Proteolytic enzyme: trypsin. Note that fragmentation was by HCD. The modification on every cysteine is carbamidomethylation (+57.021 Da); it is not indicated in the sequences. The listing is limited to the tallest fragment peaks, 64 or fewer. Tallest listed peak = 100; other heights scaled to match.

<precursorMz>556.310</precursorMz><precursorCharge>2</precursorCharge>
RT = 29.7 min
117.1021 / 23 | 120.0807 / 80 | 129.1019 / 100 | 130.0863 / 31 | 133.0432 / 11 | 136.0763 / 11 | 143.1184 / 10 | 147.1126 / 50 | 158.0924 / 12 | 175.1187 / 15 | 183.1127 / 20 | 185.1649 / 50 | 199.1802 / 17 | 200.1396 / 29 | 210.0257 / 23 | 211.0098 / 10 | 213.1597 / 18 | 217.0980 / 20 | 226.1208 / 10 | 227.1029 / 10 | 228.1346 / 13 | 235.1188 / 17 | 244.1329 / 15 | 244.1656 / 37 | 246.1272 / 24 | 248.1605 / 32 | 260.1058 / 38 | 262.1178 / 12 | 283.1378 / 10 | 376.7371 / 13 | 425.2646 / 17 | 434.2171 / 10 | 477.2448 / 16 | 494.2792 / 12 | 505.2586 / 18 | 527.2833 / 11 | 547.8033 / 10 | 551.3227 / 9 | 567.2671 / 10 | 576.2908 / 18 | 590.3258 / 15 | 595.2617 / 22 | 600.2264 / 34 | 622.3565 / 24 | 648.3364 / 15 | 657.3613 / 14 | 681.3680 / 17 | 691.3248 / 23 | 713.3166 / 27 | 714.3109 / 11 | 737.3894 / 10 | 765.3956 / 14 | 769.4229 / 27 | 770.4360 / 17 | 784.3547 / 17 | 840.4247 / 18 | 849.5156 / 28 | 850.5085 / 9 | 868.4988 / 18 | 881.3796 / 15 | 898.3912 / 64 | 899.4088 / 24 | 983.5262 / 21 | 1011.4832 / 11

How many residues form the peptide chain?
Residues: 10.

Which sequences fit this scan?
KDVFAGFVTK, 99%

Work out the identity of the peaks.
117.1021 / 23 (?) | 120.0807 / 80 (imm. F) | 129.1019 / 100 (y(1)-H2O) | 130.0863 / 31 (y(1)-NH3) | 133.0432 / 11 (?) | 136.0763 / 11 (?) | 143.1184 / 10 (?) | 147.1126 / 50 (y(1)) | 158.0924 / 12 (?) | 175.1187 / 15 (?) | 183.1127 / 20 (?) | 185.1649 / 50 (?) | 199.1802 / 17 (?) | 200.1396 / 29 (?) | 210.0257 / 23 (?) | 211.0098 / 10 (?) | 213.1597 / 18 (?) | 217.0980 / 20 (?) | 226.1208 / 10 (b(2)-H2O) | 227.1029 / 10 (b(2)-NH3) | 228.1346 / 13 (?) | 235.1188 / 17 (?) | 244.1329 / 15 (b(2)) | 244.1656 / 37 (?) | 246.1272 / 24 (?) | 248.1605 / 32 (y(2)) | 260.1058 / 38 (?) | 262.1178 / 12 (?) | 283.1378 / 10 (?) | 376.7371 / 13 (?) | 425.2646 / 17 (?) | 434.2171 / 10 (?) | 477.2448 / 16 (?) | 494.2792 / 12 (?) | 505.2586 / 18 (?) | 527.2833 / 11 (?) | 547.8033 / 10 (parent-NH3++) | 551.3227 / 9 (y(5)) | 567.2671 / 10 (?) | 576.2908 / 18 (?) | 590.3258 / 15 (?) | 595.2617 / 22 (?) | 600.2264 / 34 (?) | 622.3565 / 24 (y(6)) | 648.3364 / 15 (?) | 657.3613 / 14 (?) | 681.3680 / 17 (?) | 691.3248 / 23 (?) | 713.3166 / 27 (?) | 714.3109 / 11 (?) | 737.3894 / 10 (?) | 765.3956 / 14 (b(7)) | 769.4229 / 27 (y(7)) | 770.4360 / 17 (?) | 784.3547 / 17 (?) | 840.4247 / 18 (?) | 849.5156 / 28 (?) | 850.5085 / 9 (?) | 868.4988 / 18 (y(8)) | 881.3796 / 15 (?) | 898.3912 / 64 (?) | 899.4088 / 24 (?) | 983.5262 / 21 (y(9)) | 1011.4832 / 11 (?)

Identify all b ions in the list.
b2 and b7.